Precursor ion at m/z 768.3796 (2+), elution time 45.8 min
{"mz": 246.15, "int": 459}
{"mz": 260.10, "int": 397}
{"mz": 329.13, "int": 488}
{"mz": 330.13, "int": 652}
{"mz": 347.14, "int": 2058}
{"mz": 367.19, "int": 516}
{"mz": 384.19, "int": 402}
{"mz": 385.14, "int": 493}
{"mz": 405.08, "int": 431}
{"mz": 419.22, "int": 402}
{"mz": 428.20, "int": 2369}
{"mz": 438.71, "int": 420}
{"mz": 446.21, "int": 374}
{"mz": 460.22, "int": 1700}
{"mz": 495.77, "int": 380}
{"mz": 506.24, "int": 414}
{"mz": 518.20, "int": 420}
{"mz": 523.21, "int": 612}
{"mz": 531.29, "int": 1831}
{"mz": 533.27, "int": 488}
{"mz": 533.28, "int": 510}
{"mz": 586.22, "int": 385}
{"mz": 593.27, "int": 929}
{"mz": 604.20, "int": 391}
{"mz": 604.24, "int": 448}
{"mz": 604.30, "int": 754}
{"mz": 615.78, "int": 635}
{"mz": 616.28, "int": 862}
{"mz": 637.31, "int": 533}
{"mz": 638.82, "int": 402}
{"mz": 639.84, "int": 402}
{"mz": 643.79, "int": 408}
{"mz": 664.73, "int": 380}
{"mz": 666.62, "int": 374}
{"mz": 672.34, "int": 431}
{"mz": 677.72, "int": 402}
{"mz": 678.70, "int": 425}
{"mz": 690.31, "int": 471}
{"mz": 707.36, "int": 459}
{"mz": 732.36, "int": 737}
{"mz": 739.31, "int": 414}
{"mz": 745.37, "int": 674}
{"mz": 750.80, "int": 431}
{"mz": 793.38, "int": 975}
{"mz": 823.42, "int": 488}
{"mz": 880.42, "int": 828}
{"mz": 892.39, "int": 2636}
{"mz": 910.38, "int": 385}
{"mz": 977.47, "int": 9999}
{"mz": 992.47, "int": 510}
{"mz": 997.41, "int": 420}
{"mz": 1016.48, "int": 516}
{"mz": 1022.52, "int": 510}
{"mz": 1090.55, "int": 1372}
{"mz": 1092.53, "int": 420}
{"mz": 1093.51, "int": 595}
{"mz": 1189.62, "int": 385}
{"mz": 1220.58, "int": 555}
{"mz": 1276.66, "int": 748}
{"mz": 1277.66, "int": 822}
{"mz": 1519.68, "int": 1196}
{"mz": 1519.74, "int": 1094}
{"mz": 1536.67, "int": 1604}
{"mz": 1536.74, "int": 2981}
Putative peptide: VC(+57.02)SVLPSSLSAQC(+57.02)K (99%)
PTMs: carbamidomethylation on C2 and carbamidomethylation on C13 | Elemental formula: C63H110N18O22S2 | Monoisotopic mass: 1534.7483 Da | Mass error: -2.4 ppm
Assigned peaks:
260.10 → b2
329.13 → b3-H2O
347.14 → b3
428.20 → b4-H2O
446.21 → b4
460.22 → internal C(+57.02)SVL
506.24 → y4
593.27 → y5
793.38 → y7
880.42 → y8
977.47 → y9
1090.55 → y10
1189.62 → y11
1276.66 → y12
1277.66 → y12+i
Likely also present: FGLQTVC(+57.02)QAGTEAR [z=2] - y5 533.27, y6 604.30, y7 732.36, y8 892.39

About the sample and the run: The protease here was trypsin. Instrument of acquisition: timsTOF Pro.